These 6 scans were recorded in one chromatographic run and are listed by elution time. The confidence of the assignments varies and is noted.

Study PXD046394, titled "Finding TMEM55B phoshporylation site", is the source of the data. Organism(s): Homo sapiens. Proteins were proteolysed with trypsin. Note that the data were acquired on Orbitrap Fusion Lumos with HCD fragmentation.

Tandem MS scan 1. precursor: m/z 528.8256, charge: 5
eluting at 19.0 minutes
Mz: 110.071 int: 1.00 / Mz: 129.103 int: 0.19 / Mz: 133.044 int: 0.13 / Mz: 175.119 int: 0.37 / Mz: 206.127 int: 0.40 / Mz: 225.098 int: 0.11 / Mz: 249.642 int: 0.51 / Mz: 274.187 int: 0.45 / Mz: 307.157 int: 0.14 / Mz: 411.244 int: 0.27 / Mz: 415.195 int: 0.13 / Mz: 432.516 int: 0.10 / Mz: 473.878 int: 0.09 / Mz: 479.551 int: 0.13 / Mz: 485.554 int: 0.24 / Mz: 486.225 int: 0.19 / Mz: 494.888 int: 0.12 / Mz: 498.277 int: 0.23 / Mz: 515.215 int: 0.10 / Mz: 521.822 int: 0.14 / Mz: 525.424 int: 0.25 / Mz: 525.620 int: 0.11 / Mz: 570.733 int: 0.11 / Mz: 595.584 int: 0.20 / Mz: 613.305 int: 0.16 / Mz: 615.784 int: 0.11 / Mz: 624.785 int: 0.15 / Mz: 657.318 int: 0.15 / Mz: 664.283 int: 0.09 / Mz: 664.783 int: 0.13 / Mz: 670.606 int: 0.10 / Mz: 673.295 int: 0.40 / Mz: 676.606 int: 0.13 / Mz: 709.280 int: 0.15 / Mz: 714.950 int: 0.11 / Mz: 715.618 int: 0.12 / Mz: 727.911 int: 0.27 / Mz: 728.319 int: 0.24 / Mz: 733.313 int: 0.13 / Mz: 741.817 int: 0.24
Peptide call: ERELEEC[Carbamidomethyl]QRN[Deamidated]HEGDEDDSHVR
Confidence in the match: 95%
Not ruled out: none close
PTMs: carbamidomethylation on C7 and deamidation on N10; Measured neutral mass: 2639.092 Da; Order taken from the database: E1-E3, L4-E5, E6-R9, G13-D16
Fragment annotation:
m/z 110.07: imm(H)
m/z 133.04: imm(C(cam))
m/z 175.12: y1
m/z 206.13: y3(2+)
m/z 225.10: int. SH
m/z 249.64: y4(2+)
m/z 274.19: y2
m/z 307.16: y5(2+)
m/z 411.24: y3
m/z 415.20: b3
m/z 432.52: y11(3+)
m/z 494.89: b11(3+)
m/z 498.28: y4
m/z 515.22: y9(2+)
m/z 525.42: parent-NH3(5+)
m/z 525.62: parent-NH3(5+)+i
m/z 570.73: y10-H2O(2+)
m/z 613.31: y5
m/z 615.78: b9(2+)
m/z 657.32: b5
m/z 664.28: b10-H2O(2+)
m/z 664.78: b10-NH3(2+)
m/z 673.30: b10(2+)
m/z 676.61: b16(3+)
m/z 714.95: b17(3+)
m/z 733.31: b11-NH3(2+)
m/z 741.82: b11(2+)

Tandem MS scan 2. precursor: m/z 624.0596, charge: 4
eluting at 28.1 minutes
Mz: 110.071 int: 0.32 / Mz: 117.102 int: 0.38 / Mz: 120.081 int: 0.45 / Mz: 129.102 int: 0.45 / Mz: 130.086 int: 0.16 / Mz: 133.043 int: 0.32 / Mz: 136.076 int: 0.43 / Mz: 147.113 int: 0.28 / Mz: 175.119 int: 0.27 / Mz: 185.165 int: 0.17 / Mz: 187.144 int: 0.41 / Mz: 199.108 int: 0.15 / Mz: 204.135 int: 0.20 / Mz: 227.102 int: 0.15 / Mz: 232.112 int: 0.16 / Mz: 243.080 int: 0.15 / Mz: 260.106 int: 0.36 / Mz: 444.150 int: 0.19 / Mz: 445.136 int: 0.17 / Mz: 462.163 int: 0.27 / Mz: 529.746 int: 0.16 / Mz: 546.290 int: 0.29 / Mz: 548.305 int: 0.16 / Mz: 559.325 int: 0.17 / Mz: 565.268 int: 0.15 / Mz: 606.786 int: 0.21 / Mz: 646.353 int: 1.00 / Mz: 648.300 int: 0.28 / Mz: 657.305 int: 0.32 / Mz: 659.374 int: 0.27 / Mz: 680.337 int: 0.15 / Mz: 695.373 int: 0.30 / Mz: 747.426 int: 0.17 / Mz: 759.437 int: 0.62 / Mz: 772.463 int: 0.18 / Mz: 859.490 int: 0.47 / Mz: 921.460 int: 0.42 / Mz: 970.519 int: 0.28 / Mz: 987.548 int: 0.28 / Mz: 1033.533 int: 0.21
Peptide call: DVFHN[Deamidated]HGIHATTIQPEFASVGSK
Confidence in the match: 75%
Not ruled out: none close
Measured neutral mass: 2492.209 Da
Fragment annotation:
m/z 110.07: imm(H)
m/z 120.08: imm(F)
m/z 129.10: y1-H2O
m/z 130.09: y1-NH3
m/z 147.11: y1
m/z 529.75: b9(2+)
m/z 548.31: y6
m/z 565.27: b10(2+)
m/z 606.79: b11-H2O(2+)
m/z 657.31: b12-H2O(2+)
m/z 695.37: y7
m/z 921.46: y9

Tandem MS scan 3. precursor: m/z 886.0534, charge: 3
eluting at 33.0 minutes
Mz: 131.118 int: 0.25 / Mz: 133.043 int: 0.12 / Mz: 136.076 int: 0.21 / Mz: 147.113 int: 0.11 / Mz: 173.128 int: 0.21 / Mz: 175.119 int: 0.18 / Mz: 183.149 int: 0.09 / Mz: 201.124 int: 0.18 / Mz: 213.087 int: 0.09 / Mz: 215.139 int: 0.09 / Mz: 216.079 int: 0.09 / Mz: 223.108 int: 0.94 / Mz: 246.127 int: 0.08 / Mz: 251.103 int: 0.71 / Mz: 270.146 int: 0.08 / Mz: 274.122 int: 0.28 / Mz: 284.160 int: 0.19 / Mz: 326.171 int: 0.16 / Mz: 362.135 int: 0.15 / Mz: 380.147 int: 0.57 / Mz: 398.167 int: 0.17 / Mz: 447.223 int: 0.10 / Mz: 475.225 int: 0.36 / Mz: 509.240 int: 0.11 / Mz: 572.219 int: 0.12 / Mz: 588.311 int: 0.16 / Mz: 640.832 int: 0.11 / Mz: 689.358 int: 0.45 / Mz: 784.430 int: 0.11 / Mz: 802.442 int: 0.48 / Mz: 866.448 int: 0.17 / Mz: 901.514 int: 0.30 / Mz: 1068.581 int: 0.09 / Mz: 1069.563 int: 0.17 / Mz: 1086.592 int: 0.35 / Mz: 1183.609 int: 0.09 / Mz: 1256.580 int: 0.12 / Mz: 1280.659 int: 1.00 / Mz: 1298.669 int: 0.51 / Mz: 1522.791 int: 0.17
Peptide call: IC[Carbamidomethyl]MDSPIDC[Carbamidomethyl]VLLEC[Carbamidomethyl]GHM[Oxidation]VTC[Carbamidomethyl]TK picked at isotope +1
Confidence in the match: 20%
Not ruled out: IC[Carbamidomethyl]M[Oxidation]DSPIDC[Carbamidomethyl]VLLEC[Carbamidomethyl]GHMVTC[Carbamidomethyl]TK picked at isotope +1, probability 10%
The site of the modification is ambiguous.
Measured neutral mass: 2655.138 Da (M+1 peak)
Fragment annotation, taking the likeliest candidate:
m/z 133.04: imm(C(cam))
m/z 147.11: y1
m/z 246.13: a2
m/z 274.12: b2
m/z 509.24: y4

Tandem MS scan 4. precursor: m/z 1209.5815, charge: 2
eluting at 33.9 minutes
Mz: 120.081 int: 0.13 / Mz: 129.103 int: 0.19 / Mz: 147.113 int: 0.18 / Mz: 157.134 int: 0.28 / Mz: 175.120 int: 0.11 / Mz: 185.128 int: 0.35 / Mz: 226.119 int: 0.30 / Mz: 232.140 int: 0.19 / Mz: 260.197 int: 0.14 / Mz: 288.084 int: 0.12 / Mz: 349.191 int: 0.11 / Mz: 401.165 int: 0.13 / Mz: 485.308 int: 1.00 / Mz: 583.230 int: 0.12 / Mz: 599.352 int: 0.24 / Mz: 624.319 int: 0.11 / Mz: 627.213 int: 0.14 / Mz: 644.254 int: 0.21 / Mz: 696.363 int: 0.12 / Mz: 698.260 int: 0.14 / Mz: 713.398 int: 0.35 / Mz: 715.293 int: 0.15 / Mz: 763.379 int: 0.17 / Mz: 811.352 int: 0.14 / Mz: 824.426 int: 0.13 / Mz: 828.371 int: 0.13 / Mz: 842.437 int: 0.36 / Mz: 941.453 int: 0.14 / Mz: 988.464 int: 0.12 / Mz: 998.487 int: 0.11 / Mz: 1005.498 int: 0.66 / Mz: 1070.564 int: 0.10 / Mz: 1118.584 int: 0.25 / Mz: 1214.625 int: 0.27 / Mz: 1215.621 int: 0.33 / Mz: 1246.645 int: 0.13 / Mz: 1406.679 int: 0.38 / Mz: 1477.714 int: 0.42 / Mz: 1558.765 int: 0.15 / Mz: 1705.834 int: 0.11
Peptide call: ALIN[Deamidated]GDENLAC[Carbamidomethyl]QIYENNPQLK
Confidence in the match: 55%
Not ruled out: ALINGDEN[Deamidated]LAC[Carbamidomethyl]QIYENNPQLK, probability 40%
The site of the modification is ambiguous.
Measured neutral mass: 2417.148 Da
Fragment annotation, taking the likeliest candidate:
m/z 129.10: y1-H2O
m/z 147.11: y1
m/z 157.13: a2
m/z 185.13: b2
m/z 226.12: int. PQ
m/z 260.20: y2
m/z 288.08: int. N[Deamidated]GD
m/z 401.17: int. IN[Deamidated]GD
m/z 485.31: y4
m/z 599.35: y5
m/z 696.36: y6-NH3
m/z 713.40: y6
m/z 811.35: b8-NH3
m/z 824.43: y7-H2O
m/z 828.37: b8
m/z 842.44: y7
m/z 941.45: b9
m/z 1005.50: y8
m/z 1118.58: y9
m/z 1246.65: y10
m/z 1406.68: y11
m/z 1477.71: y12

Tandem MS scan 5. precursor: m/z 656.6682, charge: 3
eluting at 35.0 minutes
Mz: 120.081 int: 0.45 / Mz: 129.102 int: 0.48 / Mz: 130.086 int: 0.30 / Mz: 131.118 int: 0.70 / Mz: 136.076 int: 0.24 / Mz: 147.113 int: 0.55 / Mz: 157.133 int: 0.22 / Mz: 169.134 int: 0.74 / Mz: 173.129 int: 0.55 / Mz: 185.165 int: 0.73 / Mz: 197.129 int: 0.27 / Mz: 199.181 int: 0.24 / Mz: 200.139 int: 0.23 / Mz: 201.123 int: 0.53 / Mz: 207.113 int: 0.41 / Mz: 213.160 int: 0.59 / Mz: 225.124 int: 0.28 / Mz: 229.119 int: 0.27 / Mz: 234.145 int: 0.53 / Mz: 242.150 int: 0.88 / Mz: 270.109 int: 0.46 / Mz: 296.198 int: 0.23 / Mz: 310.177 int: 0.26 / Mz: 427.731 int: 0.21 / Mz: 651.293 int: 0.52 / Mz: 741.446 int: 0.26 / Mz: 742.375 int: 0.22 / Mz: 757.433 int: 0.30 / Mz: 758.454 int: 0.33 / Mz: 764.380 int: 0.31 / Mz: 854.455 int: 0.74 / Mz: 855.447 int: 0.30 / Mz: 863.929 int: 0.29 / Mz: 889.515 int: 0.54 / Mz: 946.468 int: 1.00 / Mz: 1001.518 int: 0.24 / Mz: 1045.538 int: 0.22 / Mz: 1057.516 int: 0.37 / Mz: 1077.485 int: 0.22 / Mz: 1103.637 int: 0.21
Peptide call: unassigned
Measured neutral mass: 1966.983 Da

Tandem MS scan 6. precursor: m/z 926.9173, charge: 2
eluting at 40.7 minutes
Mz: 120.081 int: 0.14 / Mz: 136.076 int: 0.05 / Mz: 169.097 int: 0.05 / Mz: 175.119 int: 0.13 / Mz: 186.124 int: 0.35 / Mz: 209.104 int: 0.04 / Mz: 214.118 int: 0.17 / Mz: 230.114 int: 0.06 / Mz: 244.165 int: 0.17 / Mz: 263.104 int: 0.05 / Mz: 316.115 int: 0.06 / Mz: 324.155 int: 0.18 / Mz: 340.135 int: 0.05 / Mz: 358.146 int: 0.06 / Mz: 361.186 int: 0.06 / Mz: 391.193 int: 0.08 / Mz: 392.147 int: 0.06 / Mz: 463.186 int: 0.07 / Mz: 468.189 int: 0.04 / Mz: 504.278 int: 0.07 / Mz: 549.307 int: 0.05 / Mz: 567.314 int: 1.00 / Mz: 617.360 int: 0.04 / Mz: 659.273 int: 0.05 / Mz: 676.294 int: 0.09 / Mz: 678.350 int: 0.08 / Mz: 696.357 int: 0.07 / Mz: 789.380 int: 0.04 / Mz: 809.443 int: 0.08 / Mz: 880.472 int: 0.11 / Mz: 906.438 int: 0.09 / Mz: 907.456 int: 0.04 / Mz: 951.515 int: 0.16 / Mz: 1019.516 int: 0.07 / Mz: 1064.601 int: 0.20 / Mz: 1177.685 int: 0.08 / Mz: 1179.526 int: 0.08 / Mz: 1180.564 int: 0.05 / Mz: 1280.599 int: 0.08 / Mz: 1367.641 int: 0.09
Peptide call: C[Pyro-carbamidomethyl]LTQSTC[Carbamidomethyl]LC[Carbamidomethyl]ELLTDR
Confidence in the match: 70%
Not ruled out: none close
Measured neutral mass: 1851.820 Da
Fragment annotation:
m/z 175.12: y1
m/z 340.14: b3-H2O
m/z 358.15: b3
m/z 391.19: y3
m/z 468.19: b4-H2O
m/z 504.28: y4
m/z 617.36: y5
m/z 906.44: y7
m/z 1019.52: y8
m/z 1280.60: y10
m/z 1367.64: y11